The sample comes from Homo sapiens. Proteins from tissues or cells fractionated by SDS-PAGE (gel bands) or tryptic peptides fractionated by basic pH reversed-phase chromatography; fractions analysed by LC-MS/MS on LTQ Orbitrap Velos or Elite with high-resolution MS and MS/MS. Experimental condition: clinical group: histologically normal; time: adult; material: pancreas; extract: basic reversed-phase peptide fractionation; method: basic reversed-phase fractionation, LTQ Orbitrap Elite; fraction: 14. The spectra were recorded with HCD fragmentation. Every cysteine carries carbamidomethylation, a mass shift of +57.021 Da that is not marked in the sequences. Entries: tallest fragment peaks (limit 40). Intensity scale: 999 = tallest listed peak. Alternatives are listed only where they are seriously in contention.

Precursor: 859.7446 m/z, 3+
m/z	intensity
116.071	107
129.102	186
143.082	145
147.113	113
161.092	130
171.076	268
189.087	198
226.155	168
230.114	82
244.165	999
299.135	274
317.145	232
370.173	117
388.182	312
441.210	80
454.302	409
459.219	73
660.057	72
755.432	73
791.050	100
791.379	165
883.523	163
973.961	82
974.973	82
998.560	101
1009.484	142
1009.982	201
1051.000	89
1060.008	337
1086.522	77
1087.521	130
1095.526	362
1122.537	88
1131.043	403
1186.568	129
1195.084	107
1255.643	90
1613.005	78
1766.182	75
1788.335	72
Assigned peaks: 147.113 y1 +K, 244.165 y2 +P, 454.302 y4 +PL, 755.432 y7 +ATE, 883.523 y8 +K, 998.560 y9 +D, 1255.643 y12 +AAD, 973.961 y18++, 1009.484 y19++ +A, 1060.008 y20++ +T, 1095.526 y21++ +A, 1131.043 y22++ +A, 1195.084 y23++ +Q, 189.087 b2 +ST, 317.145 b3 +Q, 388.182 b4 +A, 459.219 b5 +A, 129.102 y1-H2O, 226.155 y2-H2O, 1051.000 y20-H2O++, 1086.522 y21-H2O++, 1122.537 y22-NH3++, 1186.568 y23-NH3++, 171.076 b2-H2O, 299.135 b3-H2O, 370.173 b4-H2O, 441.210 b5-H2O, 161.092 a2, 143.082 internal AA, 230.114 internal TQ, 1009.982 y19++ 13C
Call: STQAATASSRNSCAADDKATEPLPK
Assignment confidence: 99%
Monoisotopic mass: 2576.2137 Da; Precursor mass error: -0.7 ppm; Bonds covered: 13 of 24; Source protein: Glycine amidinotransferase, mitochondrial (GATM, P50440); Residues: 38-62; Organism: Homo sapiens; Residues the ladder does not order: S1-T2, S8-C13, A14-D16, A19-E21, P22-L23